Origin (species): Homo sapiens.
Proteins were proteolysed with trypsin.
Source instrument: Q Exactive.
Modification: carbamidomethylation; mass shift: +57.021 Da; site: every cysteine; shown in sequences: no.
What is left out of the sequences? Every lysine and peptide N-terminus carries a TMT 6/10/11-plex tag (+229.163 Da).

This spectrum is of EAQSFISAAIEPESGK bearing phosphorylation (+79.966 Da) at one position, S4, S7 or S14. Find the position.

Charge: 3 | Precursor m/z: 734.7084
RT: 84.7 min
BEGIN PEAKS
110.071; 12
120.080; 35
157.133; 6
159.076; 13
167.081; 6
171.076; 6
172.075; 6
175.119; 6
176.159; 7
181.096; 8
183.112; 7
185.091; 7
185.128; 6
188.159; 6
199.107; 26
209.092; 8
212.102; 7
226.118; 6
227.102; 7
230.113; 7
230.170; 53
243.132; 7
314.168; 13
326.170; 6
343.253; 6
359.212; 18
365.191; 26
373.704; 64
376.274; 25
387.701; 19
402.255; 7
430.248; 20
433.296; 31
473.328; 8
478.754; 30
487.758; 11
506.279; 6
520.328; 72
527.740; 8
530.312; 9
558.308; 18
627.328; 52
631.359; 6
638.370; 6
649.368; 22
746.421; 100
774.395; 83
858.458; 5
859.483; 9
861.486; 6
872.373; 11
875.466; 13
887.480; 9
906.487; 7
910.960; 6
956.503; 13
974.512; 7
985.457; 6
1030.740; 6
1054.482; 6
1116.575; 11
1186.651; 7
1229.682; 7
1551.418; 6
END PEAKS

S4 is the site: EAQS[+79.9663]FISAAIEPESGK. ion(s): b5 at 872.373 and b6 at 985.457 | fits: S4 | does not fit: S7. Fits S4, not S14: y3 at 520.328, y4 at 649.368 and y5 at 746.421.

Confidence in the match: secure, 99%
Ion assignments:
120.080 → Imm-F
157.133 → AI-CO internal
159.076 → SA internal
185.128 → AI internal
199.107 → EP-CO internal
209.092 → EP-H2O internal
212.102 → SAA-H2O internal
227.102 → EP internal
230.113 → SAA internal
230.170 → tag ion
243.132 → IE internal
314.168 → AIE internal
359.212 → b1
376.274 → y1
402.255 → a2
430.248 → b2
433.296 → y2
520.328 → y3
530.312 → a3
558.308 → b3
627.328 → b4-H3PO4
631.359 → y4-H2O
649.368 → y4
746.421 → y5
774.395 → b5-H3PO4
872.373 → b5
875.466 → y6
887.480 → b6-H3PO4
974.512 → b7-H3PO4
985.457 → b6
1054.482 → b7-H2O